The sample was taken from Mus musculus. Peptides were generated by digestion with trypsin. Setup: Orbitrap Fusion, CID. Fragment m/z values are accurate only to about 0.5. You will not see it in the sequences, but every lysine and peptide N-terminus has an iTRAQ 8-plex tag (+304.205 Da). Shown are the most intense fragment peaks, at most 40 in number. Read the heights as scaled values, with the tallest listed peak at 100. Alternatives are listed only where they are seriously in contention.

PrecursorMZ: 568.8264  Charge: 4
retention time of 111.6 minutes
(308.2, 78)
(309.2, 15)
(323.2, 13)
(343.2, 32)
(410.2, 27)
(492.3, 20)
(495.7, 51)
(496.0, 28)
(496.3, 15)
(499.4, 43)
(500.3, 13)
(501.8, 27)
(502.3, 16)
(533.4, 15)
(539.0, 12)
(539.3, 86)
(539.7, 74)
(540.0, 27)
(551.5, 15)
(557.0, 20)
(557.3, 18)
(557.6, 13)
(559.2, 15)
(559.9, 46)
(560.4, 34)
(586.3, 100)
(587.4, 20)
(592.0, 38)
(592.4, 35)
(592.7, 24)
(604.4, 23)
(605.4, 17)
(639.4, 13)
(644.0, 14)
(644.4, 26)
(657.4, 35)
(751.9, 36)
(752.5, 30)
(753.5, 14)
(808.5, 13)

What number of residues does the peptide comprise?
Residue count: 15.

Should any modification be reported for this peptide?
None to report.

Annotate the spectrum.
| m/z | ion |
|---|---|
| 343.2 | y3 +PAR |
| 499.4 | y5 +GV |
| 586.3 | y6 +S |
| 657.4 | y7 +A |
| 557.3 | y13+++ |
| 604.4 | b2 +WI |
| 751.9 | b7++ |
| 808.5 | b8++ +L |
| 639.4 | y7-H2O |
| 500.3 | y5 iso1 |
| 587.4 | y6 iso1 |

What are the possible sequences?
WIYDTSKLASGVPAR 0.99

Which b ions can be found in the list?
b2, b7 and b8.

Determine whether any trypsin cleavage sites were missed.
The sequence shows 1: after K7.

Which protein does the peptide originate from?
Ig kappa chain V-VI region NQ2-48.2.2 (P04941), residues 46 to 60 (not unique: other genes encoding it, 6).

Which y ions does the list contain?
y3, y5, y6, y7 and y13.